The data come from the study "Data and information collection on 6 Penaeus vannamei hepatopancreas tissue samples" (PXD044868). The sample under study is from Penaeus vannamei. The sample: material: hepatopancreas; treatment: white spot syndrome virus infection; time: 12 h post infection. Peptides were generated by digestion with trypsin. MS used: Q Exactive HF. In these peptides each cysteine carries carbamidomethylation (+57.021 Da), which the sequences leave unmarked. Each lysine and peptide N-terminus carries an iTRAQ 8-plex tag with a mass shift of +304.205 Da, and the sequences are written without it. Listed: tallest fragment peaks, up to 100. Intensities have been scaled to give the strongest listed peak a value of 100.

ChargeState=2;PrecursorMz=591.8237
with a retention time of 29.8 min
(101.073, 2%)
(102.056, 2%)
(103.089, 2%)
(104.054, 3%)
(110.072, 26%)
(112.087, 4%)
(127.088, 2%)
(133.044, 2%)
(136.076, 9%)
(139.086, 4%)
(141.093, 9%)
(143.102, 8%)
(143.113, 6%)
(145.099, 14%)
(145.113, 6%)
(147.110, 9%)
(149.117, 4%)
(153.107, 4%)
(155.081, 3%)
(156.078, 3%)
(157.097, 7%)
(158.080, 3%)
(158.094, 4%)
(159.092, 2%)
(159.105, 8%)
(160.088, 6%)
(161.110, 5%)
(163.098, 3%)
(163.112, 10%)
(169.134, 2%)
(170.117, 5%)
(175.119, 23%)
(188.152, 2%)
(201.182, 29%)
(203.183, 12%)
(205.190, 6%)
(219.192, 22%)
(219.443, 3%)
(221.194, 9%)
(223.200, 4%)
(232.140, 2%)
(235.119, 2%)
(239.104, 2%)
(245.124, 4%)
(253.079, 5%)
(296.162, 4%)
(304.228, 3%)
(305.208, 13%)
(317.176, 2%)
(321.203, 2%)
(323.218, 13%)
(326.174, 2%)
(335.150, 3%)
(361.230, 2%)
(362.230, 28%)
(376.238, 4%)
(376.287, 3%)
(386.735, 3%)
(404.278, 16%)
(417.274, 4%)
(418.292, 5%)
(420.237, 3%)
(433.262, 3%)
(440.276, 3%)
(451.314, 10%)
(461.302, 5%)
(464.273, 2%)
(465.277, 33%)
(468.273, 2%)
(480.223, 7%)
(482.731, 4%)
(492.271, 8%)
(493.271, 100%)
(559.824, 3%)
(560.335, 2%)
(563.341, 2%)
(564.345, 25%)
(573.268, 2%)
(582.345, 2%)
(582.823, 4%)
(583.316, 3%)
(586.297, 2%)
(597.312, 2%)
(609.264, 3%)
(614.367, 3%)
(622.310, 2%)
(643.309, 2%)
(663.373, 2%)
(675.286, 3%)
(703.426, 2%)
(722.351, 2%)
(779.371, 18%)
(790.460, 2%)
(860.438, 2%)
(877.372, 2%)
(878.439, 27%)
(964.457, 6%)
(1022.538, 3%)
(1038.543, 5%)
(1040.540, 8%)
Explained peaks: imm. E (102.056) | imm. M (104.054) | imm. R-NH3 (112.087) | y1-NH3+ (158.094) | y1+ (175.119) | y2-NH3+ (245.124) | a1+ (376.287) | b1+ (404.278) | b2+ (461.302) | y4+ (480.223) | prec-H2O++ (582.823) | prec-NH3++ (583.316) | y5+ (609.264) | b4+ (703.426) | y6+ (722.351) | y7+ (779.371) | b5+ (790.460)
Sequence: VGIESMSR - 0.90
PTMs: only the fixed ones
Elemental formula: C42[13C]7H87N14[15N]O16S
Matched intensity: 14%
Bond coverage: 6 of 7
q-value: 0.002
Protein: Dolichyl-diphosphooligosaccharide-protein glycosyltransferase subunit TMEM258 (C7M84_000874, A0A423TV77)
Observed mass: 1181.633 Da